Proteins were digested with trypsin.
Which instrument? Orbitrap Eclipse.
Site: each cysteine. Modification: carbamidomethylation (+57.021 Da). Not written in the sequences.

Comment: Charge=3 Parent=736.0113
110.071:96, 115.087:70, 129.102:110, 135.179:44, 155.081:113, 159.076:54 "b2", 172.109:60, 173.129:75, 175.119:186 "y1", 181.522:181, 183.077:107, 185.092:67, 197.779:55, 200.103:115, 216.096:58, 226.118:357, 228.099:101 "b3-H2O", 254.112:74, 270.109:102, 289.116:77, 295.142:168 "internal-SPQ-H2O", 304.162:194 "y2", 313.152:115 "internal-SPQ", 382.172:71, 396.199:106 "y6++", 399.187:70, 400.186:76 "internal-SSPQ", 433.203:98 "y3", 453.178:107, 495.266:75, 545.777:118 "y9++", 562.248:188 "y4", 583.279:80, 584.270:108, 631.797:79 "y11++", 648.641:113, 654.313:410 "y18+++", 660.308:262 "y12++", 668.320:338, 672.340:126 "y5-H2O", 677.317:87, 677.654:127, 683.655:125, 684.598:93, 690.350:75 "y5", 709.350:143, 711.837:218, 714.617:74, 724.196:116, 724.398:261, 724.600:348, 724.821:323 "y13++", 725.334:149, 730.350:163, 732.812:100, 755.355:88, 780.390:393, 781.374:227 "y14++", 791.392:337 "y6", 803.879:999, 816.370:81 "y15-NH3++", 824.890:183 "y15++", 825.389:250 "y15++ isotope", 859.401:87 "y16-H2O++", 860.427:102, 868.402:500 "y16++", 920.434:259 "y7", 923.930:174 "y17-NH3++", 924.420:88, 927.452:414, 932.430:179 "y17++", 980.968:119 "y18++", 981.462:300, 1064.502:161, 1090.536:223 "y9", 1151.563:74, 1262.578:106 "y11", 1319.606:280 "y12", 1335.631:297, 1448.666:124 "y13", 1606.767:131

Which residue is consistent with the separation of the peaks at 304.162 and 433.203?
A gap of 129.041 fits glutamate (E), residue mass 129.043.

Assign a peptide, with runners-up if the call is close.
{"ASSPQSSLEGGDGLETKEEER": "secure"}
Probably mixed in: QASSNLPSSPSSHFASSSSSVR (3+), giving b2 200.103, y7 709.350, y8 780.390, y9 927.452, y13 1335.631